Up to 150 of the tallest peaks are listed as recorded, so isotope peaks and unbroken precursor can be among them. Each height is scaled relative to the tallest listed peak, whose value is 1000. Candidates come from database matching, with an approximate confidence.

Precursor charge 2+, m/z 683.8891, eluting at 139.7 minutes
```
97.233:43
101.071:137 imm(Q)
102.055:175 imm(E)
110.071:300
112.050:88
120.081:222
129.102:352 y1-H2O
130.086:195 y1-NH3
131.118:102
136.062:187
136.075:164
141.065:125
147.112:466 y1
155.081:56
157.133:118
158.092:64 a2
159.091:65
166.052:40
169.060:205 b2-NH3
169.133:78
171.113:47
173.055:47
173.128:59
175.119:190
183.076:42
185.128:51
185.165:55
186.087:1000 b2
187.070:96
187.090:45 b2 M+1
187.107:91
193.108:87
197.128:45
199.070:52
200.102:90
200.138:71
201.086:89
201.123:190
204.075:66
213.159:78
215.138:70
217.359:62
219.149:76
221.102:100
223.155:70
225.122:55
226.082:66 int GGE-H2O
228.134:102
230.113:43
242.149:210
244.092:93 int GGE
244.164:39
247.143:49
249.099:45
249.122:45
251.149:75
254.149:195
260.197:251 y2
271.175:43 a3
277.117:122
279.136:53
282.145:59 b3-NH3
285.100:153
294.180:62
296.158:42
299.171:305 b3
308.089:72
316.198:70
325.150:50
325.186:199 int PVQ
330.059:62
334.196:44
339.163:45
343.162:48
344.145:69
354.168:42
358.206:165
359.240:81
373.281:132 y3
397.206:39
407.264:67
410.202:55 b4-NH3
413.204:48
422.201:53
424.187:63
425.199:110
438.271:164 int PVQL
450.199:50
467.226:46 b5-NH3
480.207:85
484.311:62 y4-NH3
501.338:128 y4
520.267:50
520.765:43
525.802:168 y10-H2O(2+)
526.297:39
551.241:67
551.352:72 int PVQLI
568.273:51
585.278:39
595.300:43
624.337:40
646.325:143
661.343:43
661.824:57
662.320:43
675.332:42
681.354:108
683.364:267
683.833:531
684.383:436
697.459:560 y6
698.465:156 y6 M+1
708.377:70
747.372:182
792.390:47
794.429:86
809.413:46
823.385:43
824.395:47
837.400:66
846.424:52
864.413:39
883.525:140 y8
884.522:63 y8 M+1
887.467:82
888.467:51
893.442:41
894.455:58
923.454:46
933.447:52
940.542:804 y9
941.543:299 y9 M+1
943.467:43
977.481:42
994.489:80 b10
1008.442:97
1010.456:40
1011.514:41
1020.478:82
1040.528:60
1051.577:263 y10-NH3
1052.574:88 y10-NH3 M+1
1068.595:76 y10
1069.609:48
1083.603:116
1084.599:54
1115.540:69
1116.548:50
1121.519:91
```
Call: ANLQGGEPVQLIK (prob. 99%)
Modified residues: none; Chemical formula: C60H103N17O19; Monoisotopic mass: 1365.7616 Da; Precursor error: +1.5 ppm; Matched intensity: 42%; Bonds covered: 9 of 12; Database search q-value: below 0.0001; Protein: Nidogen 1a (nid1a, F1RAG3); Location: 933-945; Protein's organism: Danio rerio; Stretches of unproven order: A1-N2, G6-E7, P8-V9

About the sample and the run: organism=Danio rerio. Sample conditions: material: whole brain homogenate. Protease for the digest: trypsin. The mass spectrometer used for acquisition was Q Exactive.